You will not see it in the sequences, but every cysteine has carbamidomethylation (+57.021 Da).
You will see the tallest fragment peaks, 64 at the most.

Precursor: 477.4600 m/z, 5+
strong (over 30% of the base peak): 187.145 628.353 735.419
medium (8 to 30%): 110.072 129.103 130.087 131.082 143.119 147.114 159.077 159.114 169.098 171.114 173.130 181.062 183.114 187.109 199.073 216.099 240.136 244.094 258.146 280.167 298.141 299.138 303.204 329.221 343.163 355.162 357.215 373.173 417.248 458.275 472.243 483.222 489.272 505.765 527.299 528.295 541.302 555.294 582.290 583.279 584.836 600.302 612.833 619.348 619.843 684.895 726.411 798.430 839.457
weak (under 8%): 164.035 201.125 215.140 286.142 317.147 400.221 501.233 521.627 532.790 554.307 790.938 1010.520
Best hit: VSAVDQVSQTISLTRPFHNGVK
Reliability: 90%
Error: -0.8 ppm | Matched intensity: 80% | Bonds covered: 15 of 21 | Observed mass: 2382.264 Da | Residues whose order the peaks leave open: V1-S2, V7-Q9, T14-R15, P16-F17, G20-V21
Peak labels: 147.114 (y1+) | 303.204 (y3+) | 417.248 (y4+) | 554.307 (y5+) | 798.430 (y7+) | 528.295 (y9++) | 584.836 (y10++) | 628.353 (y11++) | 684.895 (y12++) | 735.419 (y13++) | 187.109 (b2+) | 258.146 (b3+) | 357.215 (b4+) | 472.243 (b5+) | 600.302 (b6+) | 129.103 (y1-H2O+) | 130.087 (y1-NH3+) | 400.221 (y4-NH3+) | 619.348 (y11-H2O++) | 619.843 (y11-NH3++) | 726.411 (y13-H2O++) | 790.938 (y14-NH3++) | 169.098 (b2-H2O+) | 240.136 (b3-H2O+) | 582.290 (b6-H2O+) | 583.279 (b6-NH3+) | 159.114 (a2+) | 329.221 (a4+) | 131.082 (SA-CO internal) | 143.119 (AV-CO internal) | 159.077 (SA internal) | 171.114 (AV internal) | 173.130 (IS-CO internal) | 183.114 (IS-H2O internal) | 187.145 (TI-CO internal) | 201.125 (IS internal) | 215.140 (TI internal) | 216.099 (SQ internal) | 244.094 (DQ internal) | 286.142 (AVD internal) | 299.138 (SQT-H2O internal) | 317.147 (SQT internal) | 343.163 (VDQ internal) | 373.173 (SAVD internal) | 458.275 (SLTR internal) | 110.072 (imm. H)

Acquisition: organism=Homo sapiens. Protein cleavage by trypsin. Precursor fragmentation: HCD.